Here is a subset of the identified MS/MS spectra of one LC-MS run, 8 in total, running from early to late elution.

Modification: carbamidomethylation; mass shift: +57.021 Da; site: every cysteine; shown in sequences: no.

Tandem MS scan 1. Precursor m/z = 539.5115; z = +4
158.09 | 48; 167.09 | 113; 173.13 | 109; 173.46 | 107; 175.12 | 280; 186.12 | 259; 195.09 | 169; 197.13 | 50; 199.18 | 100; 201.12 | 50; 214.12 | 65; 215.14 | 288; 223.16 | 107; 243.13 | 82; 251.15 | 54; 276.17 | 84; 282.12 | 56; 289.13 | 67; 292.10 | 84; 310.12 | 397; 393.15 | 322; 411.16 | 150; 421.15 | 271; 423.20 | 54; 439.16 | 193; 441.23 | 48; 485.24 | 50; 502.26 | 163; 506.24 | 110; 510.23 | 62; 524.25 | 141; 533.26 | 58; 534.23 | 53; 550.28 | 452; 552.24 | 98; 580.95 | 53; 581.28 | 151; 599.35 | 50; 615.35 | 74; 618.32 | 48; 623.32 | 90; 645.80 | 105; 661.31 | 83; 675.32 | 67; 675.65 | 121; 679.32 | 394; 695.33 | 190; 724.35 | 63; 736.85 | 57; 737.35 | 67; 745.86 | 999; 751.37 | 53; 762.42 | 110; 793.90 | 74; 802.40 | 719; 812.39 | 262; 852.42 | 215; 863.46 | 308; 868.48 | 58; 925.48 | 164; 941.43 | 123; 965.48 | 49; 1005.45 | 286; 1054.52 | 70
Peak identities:
m/z 745.86: y_12^2
m/z 802.40: y_13^2
m/z 550.28: y_4
m/z 310.12: DGH internal
m/z 679.32: y_5
m/z 215.14: a_2
m/z 1005.45: y_8
m/z 175.12: y_1
m/z 439.16: EDGH internal
m/z 695.33: y_11^2
m/z 195.09: GH internal
m/z 581.28: y_9^2
m/z 524.25: a_5
m/z 167.09: GH-CO internal
m/z 173.13: TV-CO internal
m/z 223.16: HI-CO internal
m/z 645.80: y_10^2
m/z 552.24: b_5
m/z 661.31: y_5-H2O
m/z 243.13: b_2
m/z 737.35: y_12-NH3^2
m/z 289.13: y_2-NH3
m/z 533.26: y_4-NH3
m/z 736.85: y_12-H2O^2
m/z 423.20: DGHI internal
m/z 251.15: HI internal
m/z 580.95: y_14^3
m/z 534.23: b_5-H2O
m/z 201.12: TV internal
m/z 158.09: y_1-NH3
Possible identities:
- LEDGHITVERPNDEPFMR, probability 99%
Modified residues: none; Chemical formula: C92H143N27O31S; Error: +0.2 ppm

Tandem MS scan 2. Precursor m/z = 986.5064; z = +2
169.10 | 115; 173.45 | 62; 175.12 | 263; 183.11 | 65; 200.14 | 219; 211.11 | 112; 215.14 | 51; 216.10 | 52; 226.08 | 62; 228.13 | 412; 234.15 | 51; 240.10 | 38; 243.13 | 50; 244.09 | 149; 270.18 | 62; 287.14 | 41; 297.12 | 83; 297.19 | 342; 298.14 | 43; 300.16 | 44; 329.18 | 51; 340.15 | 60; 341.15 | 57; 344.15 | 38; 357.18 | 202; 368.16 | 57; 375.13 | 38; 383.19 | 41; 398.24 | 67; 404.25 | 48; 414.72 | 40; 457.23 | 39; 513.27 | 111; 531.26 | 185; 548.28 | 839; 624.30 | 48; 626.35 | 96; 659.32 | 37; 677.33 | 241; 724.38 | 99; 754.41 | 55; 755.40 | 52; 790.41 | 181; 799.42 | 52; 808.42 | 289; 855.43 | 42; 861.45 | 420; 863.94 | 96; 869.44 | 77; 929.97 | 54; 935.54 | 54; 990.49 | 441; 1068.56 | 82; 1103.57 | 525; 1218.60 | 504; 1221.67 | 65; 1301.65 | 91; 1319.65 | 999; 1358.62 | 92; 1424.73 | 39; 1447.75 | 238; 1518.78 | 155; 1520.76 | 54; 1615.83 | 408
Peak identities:
m/z 1319.65: y_11
m/z 548.28: y_4
m/z 1103.57: y_9
m/z 1218.60: y_10
m/z 990.49: y_8
m/z 861.45: y_7
m/z 228.13: b_2
m/z 1615.83: y_14
m/z 297.19: PAK internal
m/z 808.42: y_14^2
m/z 175.12: y_1
m/z 677.33: y_5
m/z 1447.75: y_12
m/z 200.14: a_2
m/z 357.18: b_3
m/z 531.26: y_4-NH3
m/z 790.41: y_6
m/z 1518.78: y_13
m/z 244.09: NE internal
m/z 169.10: PA internal
m/z 211.11: b_2-NH3
m/z 513.27: PAKTD internal
m/z 724.38: y_12^2
m/z 863.94: y_15-H2O^2
m/z 626.35: PAKTDI internal
m/z 1301.65: y_11-H2O
m/z 869.44: b_8
m/z 398.24: PAKT internal
m/z 226.08: NE-H2O internal
m/z 340.15: b_3-NH3
m/z 341.15: NEP internal
m/z 754.41: b_7
m/z 929.97: y_16^2
m/z 216.10: NE-CO internal
m/z 799.42: y_14-H2O^2
m/z 215.14: IE-CO internal
m/z 329.18: a_3
m/z 243.13: IE internal
m/z 298.14: EPA internal
m/z 287.14: y_2-NH3
m/z 1424.73: b_13
m/z 659.32: y_5-H2O
Possible identities:
- INEPAKTDIEALEPFER, probability 99%
Modified residues: none; Chemical formula: C87H138N22O30; Error: +1.7 ppm

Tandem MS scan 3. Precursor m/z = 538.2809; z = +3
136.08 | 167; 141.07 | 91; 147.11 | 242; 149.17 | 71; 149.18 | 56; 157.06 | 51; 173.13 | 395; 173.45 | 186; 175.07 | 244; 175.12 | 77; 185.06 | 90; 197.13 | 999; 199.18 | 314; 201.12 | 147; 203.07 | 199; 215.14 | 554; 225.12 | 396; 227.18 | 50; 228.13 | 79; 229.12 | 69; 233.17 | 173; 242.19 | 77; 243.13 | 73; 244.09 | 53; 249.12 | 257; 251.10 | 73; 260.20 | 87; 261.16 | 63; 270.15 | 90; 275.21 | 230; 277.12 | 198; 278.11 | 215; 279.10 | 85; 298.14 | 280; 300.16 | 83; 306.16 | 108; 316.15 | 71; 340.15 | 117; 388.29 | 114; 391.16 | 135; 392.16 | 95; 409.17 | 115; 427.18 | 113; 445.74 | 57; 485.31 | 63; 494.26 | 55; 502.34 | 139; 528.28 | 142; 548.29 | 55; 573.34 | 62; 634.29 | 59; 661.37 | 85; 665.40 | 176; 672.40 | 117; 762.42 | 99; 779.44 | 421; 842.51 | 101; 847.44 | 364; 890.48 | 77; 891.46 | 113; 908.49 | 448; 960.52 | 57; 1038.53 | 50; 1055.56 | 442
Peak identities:
m/z 215.14: a_2
m/z 908.49: y_7
m/z 1055.56: y_8
m/z 779.44: y_6
m/z 225.12: b_2-H2O
m/z 173.13: SL-CO internal
m/z 298.14: LDS-H2O internal
m/z 249.12: FE-CO internal
m/z 175.07: DS-CO internal
m/z 147.11: y_1
m/z 275.21: y_2
m/z 278.11: NY internal
m/z 203.07: DS internal
m/z 277.12: FE internal
m/z 665.40: y_5
m/z 233.17: LF-CO internal
m/z 136.08: imm Y
m/z 201.12: SL internal
m/z 528.28: y_8^2
m/z 502.34: y_4
m/z 391.16: FEN internal
m/z 340.15: b_3-H2O
m/z 388.29: y_3
m/z 427.18: b_4-H2O
m/z 891.46: y_7-NH3
m/z 762.42: y_6-NH3
m/z 392.16: NYN internal
m/z 185.06: DS-H2O internal
m/z 228.13: NL internal
m/z 890.48: y_7-H2O
m/z 242.19: LK internal
m/z 243.13: b_2
m/z 316.15: LDS internal
m/z 229.12: LD internal
m/z 261.16: LF internal
m/z 485.31: y_4-NH3
m/z 445.74: y_7-H2O^2
m/z 244.09: EN internal
m/z 1038.53: y_8-NH3
Possible identities:
- ELDSLFENYNLKK, probability 99%
Modified residues: none; Chemical formula: C73H113N17O24; Error: +4.0 ppm
Likely interfering peptide: LIGEIIEMR [z=2] - y_1 175.12, b_2 227.18, y_2 306.16, y_4 548.29, y_5 661.37, y_7 847.44, y_8 960.52

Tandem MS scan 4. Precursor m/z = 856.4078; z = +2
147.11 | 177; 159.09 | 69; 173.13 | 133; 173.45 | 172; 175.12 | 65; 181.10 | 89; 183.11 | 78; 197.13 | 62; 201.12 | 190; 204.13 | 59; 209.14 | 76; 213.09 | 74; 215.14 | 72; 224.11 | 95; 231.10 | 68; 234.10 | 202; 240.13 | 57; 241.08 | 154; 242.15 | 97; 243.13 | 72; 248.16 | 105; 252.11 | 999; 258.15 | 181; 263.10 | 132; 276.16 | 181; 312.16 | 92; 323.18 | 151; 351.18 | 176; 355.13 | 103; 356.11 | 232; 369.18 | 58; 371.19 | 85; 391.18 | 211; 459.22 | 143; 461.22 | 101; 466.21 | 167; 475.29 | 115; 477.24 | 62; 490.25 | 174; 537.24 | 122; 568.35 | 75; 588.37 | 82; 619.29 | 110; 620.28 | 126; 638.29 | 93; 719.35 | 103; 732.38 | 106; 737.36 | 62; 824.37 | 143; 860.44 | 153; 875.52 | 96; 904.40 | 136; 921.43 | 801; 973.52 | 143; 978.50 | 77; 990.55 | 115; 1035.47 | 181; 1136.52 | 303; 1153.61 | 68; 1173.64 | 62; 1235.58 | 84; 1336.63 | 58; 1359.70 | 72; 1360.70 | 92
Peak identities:
m/z 921.43: y_8
m/z 1136.52: y_10
m/z 1035.47: y_9
m/z 824.37: y_7
m/z 459.22: b_4-H2O
m/z 904.40: y_8-NH3
m/z 263.10: b_2
m/z 461.22: y_8^2
m/z 1235.58: y_11
m/z 175.12: y_1
m/z 477.24: b_4
m/z 1336.63: b_12
Possible identities:
- FDITVTNPPYMGNSR, probability 99%
Modified residues: none; Chemical formula: C75H114N20O24S; Error: -1.5 ppm

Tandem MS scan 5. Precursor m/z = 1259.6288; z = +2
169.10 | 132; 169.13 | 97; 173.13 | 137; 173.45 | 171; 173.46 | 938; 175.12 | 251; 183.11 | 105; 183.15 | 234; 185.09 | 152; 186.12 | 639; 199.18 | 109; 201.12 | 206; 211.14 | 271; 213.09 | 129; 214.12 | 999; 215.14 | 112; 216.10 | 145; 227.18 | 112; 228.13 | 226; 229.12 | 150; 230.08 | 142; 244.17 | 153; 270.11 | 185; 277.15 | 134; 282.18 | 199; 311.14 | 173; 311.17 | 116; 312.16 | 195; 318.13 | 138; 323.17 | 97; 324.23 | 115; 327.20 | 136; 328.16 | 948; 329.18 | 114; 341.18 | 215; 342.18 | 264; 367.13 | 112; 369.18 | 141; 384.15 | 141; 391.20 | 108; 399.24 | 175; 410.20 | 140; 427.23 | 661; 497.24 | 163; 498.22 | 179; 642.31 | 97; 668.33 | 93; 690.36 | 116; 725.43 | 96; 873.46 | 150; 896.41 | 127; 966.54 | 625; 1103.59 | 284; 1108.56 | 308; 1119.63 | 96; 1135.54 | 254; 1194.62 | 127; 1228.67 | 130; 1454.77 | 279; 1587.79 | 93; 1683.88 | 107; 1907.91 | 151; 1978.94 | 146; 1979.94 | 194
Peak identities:
m/z 214.12: b_2
m/z 328.16: b_3
m/z 427.23: b_4
m/z 186.12: a_2
m/z 1108.56: y_9
m/z 1979.94: y_17 isotope
m/z 399.24: a_4
m/z 311.14: b_3-NH3
m/z 1907.91: y_16
m/z 1978.94: y_17
m/z 410.20: b_4-NH3
m/z 327.20: NVI internal
m/z 896.41: y_7
Possible identities:
- NVNVIAGYTTYVDLVRDEFSDK, probability 90%
Modified residues: none; Chemical formula: C112H172N28O38; Error: +1.7 ppm

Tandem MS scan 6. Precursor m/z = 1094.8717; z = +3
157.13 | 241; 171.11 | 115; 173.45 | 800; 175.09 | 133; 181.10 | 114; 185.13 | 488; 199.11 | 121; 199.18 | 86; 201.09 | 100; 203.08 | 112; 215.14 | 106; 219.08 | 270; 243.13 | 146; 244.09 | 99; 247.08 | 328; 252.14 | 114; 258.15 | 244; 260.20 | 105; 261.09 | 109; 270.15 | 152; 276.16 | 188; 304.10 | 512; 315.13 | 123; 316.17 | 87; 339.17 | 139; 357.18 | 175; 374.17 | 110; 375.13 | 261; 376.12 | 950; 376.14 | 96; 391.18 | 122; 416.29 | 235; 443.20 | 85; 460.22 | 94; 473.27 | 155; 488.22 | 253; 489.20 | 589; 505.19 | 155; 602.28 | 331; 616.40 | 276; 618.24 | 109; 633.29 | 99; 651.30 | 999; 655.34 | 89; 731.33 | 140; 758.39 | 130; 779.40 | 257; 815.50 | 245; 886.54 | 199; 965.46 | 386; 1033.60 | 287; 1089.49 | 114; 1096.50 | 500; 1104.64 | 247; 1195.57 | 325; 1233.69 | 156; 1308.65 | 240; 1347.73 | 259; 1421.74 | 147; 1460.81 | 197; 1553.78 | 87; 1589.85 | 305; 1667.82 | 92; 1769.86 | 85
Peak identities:
m/z 651.30: y_5
m/z 304.10: MGD internal
m/z 1096.50: y_9
m/z 185.13: b_2
m/z 965.46: y_8
m/z 1195.57: y_10
m/z 375.13: AMGD internal
m/z 779.40: y_6
m/z 488.22: b_5
m/z 258.15: y_2-H2O
m/z 157.13: a_2
m/z 1308.65: y_11
m/z 276.16: y_2
m/z 357.18: PTAS internal
m/z 505.19: PYDE internal
m/z 270.15: PTA internal
m/z 1421.74: y_12
m/z 391.18: y_3
m/z 252.14: PTA-H2O internal
m/z 1089.49: b_12
m/z 633.29: y_5-H2O
m/z 460.22: a_5
m/z 316.17: b_3
Possible identities:
- IAMGDPTASSSAIAELTNMLLVMGEKPYDEK, probability 90%
Modified residues: none; Chemical formula: C141H232N34O49S3; Error: +1.9 ppm

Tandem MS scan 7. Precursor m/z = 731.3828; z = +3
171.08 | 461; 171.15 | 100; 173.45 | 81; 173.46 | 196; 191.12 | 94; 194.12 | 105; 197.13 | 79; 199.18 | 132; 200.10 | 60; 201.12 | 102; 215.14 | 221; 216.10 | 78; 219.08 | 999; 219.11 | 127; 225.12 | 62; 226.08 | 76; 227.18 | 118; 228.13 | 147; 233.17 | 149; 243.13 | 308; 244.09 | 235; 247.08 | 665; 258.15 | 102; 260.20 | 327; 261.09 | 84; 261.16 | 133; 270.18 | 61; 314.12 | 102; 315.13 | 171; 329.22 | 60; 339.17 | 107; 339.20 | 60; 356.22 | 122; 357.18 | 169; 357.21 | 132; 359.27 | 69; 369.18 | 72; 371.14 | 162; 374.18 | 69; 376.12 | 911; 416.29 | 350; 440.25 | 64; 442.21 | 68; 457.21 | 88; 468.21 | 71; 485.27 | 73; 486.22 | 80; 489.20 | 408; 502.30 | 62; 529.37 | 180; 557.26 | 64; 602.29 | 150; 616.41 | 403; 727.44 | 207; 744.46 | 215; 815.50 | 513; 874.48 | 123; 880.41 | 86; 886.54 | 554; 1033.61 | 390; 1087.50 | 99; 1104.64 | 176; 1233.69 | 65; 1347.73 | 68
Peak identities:
m/z 219.08: a_2
m/z 376.12: b_3
m/z 247.08: b_2
m/z 886.54: y_9
m/z 815.50: y_8
m/z 489.20: b_4
m/z 616.41: y_6
m/z 1033.61: y_10
m/z 416.29: y_4
m/z 260.20: y_2
m/z 243.13: EL internal
m/z 244.09: NE internal
m/z 215.14: EL-CO internal
m/z 744.46: y_7
m/z 727.44: y_7-NH3
m/z 529.37: y_5
m/z 1104.64: y_11
m/z 315.13: NEA internal
m/z 357.18: ELN internal
m/z 602.29: b_5
m/z 228.13: LN internal
m/z 199.18: LI-CO internal
m/z 357.21: SLGV internal
m/z 219.11: AF internal
m/z 356.22: ELI internal
m/z 227.18: LI internal
m/z 339.17: ELN-H2O internal
m/z 201.12: SL internal
m/z 258.15: SLG internal
m/z 1087.50: b_9
m/z 191.12: AF-CO internal
m/z 261.09: ME internal
m/z 486.22: ELNE internal
m/z 216.10: QS internal
m/z 226.08: NE-H2O internal
m/z 485.27: ELIE internal
m/z 374.18: MEL internal
m/z 359.27: y_3
m/z 1347.73: y_13
m/z 1233.69: y_12
m/z 225.12: EL-H2O internal
m/z 270.18: LGV internal
m/z 200.10: AQ internal
Possible identities:
- DMELIELNEAFAAQSLGVIK picked at isotope +1, probability 90%
Modified residues: none; Chemical formula: C97H159N23O32S

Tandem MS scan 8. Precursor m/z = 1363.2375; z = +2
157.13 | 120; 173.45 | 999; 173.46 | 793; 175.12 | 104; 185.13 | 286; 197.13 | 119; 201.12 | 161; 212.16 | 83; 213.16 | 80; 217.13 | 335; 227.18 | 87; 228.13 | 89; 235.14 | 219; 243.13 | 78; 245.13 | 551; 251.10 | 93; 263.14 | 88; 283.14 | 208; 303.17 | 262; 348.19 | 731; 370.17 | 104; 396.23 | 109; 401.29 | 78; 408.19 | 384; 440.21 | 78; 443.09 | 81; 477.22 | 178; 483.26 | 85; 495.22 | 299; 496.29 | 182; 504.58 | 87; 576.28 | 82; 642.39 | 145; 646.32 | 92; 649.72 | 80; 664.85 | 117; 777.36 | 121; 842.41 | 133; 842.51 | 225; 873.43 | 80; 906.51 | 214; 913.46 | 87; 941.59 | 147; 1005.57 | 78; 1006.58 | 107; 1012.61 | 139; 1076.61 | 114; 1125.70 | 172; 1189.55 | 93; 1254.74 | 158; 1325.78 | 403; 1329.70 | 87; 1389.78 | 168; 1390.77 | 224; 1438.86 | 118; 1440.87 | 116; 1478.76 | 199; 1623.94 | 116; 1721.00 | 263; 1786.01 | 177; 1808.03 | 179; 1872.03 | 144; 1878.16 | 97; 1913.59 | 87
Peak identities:
m/z 348.19: b_3
m/z 1325.78: y_13-CH4SO
m/z 185.13: b_2
m/z 1721.00: y_17-CH4SO
m/z 842.51: y_8-CH4SO
m/z 1390.77: y_13 isotope
m/z 906.51: y_8
m/z 1808.03: y_18-CH4SO
m/z 1125.70: y_11-CH4SO
m/z 1389.78: y_13
m/z 1254.74: y_12-CH4SO
m/z 642.39: y_6-CH4SO
m/z 1872.03: y_18
m/z 1012.61: y_10-CH4SO
m/z 157.13: a_2
m/z 1438.86: y_14-CH4SO
m/z 1623.94: y_16-CH4SO
m/z 1076.61: y_10
m/z 175.12: y_1
m/z 401.29: y_3
m/z 1005.57: y_9
Possible identities:
- LAYVPFYSPNAIAELAVSLAM(+15.99)SLLR, probability 90%
Modified residues: oxidation on M21; Chemical formula: C127H201N29O35S; Error: +1.6 ppm

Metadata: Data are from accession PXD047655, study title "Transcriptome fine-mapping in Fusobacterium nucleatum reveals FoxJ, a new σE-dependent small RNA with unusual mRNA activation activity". organism=Fusobacterium nucleatum subsp. nucleatum ATCC 23726. The study maps transcript 5' and 3' ends in Fusobacterium nucleatum and characterises FoxJ, a sigma E-dependent small RNA. Proteomics compared cells overexpressing FoxJ from a plasmid with empty-plasmid controls, by analysis of an excised SDS gel band and by label-free total proteome analysis. The sample: strain: ATCC 23726; material: cells; genome: NZ_CP028109.1. Peptides were generated by digestion with trypsin. Run on Orbitrap Fusion, fragmented with HCD.